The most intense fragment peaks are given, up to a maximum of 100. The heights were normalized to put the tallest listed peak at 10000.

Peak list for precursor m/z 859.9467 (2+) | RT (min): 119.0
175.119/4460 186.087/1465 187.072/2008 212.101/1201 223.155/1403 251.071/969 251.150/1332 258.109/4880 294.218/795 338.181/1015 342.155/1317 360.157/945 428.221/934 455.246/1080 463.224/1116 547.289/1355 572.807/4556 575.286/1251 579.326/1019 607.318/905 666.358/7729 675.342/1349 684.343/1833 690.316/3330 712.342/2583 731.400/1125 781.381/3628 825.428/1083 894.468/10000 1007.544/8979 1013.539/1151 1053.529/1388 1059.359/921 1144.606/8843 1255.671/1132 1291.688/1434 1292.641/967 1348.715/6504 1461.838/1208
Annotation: 175.119 y1, 338.181 y2, 579.326 y5, 666.358 y6, 781.381 y7, 894.468 y8, 1007.544 y9, 1144.606 y10, 572.807 y10^2+, 1291.688 y11, 1348.715 y12, 731.400 y13^2+, 187.072 b2, 258.109 b3, 428.221 b5, 575.286 b6, 712.342 b7, 825.428 b8, 1053.529 b10, 547.289 a6, 684.343 a7, 223.155 int(HL-CO), 251.150 int(HL), 342.155 int(GFH)
Candidate sequences:
1) ADALGFHLLDSGALYR (99%)
Chemical formula: C78H119N21O23
Calculated mass: 1717.8788 Da
Precursor mass error: +0.0 ppm
Bonds covered: 12 of 15
Source protein: Cytidylate kinase (cmk, Q1LQG9)
Protein's organism: Cupriavidus metallidurans
Precursor neutral mass: 1717.879 Da
Cleavage: one end was not made by the enzyme
Residues the ladder does not order: A1-D2, G12-L14

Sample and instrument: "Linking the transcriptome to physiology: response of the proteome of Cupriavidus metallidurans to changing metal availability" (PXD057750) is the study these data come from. Sample: Cupriavidus metallidurans CH34. The digesting enzyme was trypsin. The fragmentation method was HCD, and the measurements were made on Orbitrap Exploris 480.